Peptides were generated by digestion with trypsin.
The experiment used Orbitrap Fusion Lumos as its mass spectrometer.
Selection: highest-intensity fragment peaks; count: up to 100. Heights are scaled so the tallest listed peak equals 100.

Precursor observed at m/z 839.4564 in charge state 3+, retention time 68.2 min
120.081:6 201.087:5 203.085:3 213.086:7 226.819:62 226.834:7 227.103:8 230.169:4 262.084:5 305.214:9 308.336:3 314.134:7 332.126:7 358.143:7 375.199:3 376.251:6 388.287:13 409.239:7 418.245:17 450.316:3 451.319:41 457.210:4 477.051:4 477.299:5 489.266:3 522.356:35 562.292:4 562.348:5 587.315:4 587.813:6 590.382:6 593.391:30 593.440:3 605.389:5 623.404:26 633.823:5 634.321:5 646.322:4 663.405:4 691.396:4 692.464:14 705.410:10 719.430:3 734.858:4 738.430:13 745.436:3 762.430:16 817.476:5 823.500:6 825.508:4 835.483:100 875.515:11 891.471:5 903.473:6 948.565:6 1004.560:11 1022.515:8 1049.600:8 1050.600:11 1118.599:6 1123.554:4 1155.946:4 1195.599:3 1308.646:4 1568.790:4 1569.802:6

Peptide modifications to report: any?
Yes. Modification entry: a TMTpro tag on K6 and a TMTpro tag on K18.

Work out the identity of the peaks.
451.319 [y1 +K[+304.2071]], 522.356 [y2 +A], 623.404 [y3 +T], 738.430 [y4 +D], 835.483 [y5 +P], 418.245 [y5^2], 948.565 [y6 +I], 203.085 [b2 +MA], 332.126 [b3 +E], 1022.515 [b6 +EEK[+304.2071]], 1123.554 [b7 +T], 1308.646 [b10 +AGG], 1568.790 [b12 +LF], 605.389 [y3-H2O], 817.476 [y5-H2O], 409.239 [y5-H2O^2], 201.087 [internal-AE], 213.086 [internal-PD], 314.134 [internal-PDT], 375.199 [internal-GGLF], 562.348 [internal-EK[+304.2071]], 691.396 [internal-EEK[+304.2071]], 120.081 [imm. F], 305.214 [cleaved tag], 1569.802 [b12 13C]

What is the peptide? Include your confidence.
MAEEEK[+304.2071]TAGGLFIPDTAK[+304.2071]
Match probability: 99%

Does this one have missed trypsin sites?
1, after K6.

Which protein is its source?
Co-chaperonin GroES (groES, Q6MRI2), residues 20 to 37.

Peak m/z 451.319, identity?
m/z 451.319 is assigned as y1, that is, the last residue (K), charge 1+.